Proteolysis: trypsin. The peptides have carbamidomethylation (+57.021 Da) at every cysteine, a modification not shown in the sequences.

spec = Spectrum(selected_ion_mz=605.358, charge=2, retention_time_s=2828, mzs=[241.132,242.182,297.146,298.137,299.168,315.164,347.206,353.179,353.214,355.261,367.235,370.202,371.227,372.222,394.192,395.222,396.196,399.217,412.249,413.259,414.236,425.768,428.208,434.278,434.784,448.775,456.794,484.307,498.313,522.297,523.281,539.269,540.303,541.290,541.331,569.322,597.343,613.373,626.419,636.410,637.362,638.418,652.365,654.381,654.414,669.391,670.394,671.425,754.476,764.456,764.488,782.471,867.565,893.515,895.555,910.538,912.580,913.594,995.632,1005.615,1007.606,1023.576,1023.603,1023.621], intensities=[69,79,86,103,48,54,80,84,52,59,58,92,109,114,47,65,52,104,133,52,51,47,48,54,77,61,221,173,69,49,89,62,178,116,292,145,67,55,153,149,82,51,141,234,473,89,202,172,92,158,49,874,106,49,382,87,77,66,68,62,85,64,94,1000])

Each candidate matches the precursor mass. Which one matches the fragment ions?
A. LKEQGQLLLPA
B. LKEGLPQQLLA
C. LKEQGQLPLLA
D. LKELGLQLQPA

Result: D, LKELGLQLQPA.

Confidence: 0.99
Assigned peaks: 242.18 b2, 298.14 y3-NH3, 299.17 internal-GLQ, 315.16 y3, 353.21 b3-H2O, 371.23 b3, 484.31 b4, 540.30 y10-NH3++, 541.33 b5, 626.42 a6, 636.41 b6-H2O, 652.37 y6-NH3, 654.41 b6, 669.39 y6, 754.48 a7, 764.46 b7-H2O, 782.47 b7, 867.57 a8, 895.56 b8, 1023.62 b9